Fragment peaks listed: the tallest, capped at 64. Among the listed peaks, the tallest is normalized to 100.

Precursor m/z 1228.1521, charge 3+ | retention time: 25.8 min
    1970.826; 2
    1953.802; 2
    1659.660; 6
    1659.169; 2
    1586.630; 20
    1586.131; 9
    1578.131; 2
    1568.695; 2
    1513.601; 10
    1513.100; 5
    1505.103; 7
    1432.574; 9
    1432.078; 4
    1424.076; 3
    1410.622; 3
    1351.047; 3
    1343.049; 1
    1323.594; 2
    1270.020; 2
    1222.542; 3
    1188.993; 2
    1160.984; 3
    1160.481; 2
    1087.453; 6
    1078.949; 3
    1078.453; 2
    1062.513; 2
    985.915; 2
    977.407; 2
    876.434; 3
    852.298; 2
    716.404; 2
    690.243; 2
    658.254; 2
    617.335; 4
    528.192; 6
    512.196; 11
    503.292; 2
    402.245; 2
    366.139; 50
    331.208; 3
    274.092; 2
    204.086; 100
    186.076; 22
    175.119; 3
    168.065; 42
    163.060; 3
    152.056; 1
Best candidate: QC(cam)N(HexNAc3Hex6Fuc1)GTATC(cam)WC(cam)VNTAGVR (confidence 90%)
Molecular formula: C143H232N30O76S3 | Calculated monoisotopic mass: 3681.4374 Da | Share of listed intensity explained: 69% | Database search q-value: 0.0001 | Precursor neutral mass: 3681.434 Da
Peak identities:
  175.119 y1
  331.208 y3
  402.245 y4
  503.292 y5
  617.335 y6
  716.404 y7
  876.434 y8
  1062.513 y9
  1222.542 y10
  1323.594 y11
  168.065 HexNAc-2H2O
  186.076 HexNAc-H2O
  204.086 HexNAc
  366.139 HexHexNAc
  512.196 HexHexNAcFuc
  528.192 Hex2HexNAc
  1343.049 Y4^2
  1424.076 Y5^2

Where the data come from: The peptides come from proteins digested with trypsin. Fragmentation = HCD.